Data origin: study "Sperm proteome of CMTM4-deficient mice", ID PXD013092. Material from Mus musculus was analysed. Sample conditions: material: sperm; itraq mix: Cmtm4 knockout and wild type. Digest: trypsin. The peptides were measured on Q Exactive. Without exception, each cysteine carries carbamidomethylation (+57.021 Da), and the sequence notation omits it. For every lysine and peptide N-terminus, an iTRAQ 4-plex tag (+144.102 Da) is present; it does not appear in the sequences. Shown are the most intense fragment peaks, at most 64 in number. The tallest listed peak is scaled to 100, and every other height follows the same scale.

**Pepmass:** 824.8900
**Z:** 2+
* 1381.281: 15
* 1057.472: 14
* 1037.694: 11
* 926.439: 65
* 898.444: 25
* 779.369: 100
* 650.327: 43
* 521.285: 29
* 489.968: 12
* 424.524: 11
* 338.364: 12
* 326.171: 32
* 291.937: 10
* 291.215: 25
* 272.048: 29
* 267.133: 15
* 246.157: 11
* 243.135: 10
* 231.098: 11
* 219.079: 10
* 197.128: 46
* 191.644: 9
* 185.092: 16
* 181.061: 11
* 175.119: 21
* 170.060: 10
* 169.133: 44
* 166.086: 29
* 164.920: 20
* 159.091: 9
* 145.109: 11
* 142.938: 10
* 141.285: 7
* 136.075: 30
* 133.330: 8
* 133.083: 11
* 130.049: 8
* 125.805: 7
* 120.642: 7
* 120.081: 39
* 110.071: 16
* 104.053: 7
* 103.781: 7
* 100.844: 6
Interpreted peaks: 779.369 -> b_5, 926.439 -> b_6, 197.128 -> internal PV, 169.133 -> internal PV-28, 650.327 -> b_4, 120.081 -> Imm-F, 326.171 -> internal PVE, 166.086 -> y_1, 521.285 -> b_3, 898.444 -> a_6, 267.133 -> y_2, 1057.472 -> b_7, 231.098 -> internal ET, 246.157 -> b_1, 145.109 -> cleaved tag, 104.053 -> Imm-M
Rank 1: TFQEEFMPVETF
Estimated confidence: very high, 99%
Mods: only the fixed ones
Formula: C74[13C]3H109N14[15N]O23S
Monoisotopic mass: 1647.7612 Da
Explained intensity: 59%
Species: Mus musculus
Observed mass: 1647.765 Da
Cleavage: one end was not made by the enzyme
Order not shown by the fragments: F2-Q3, P8-E10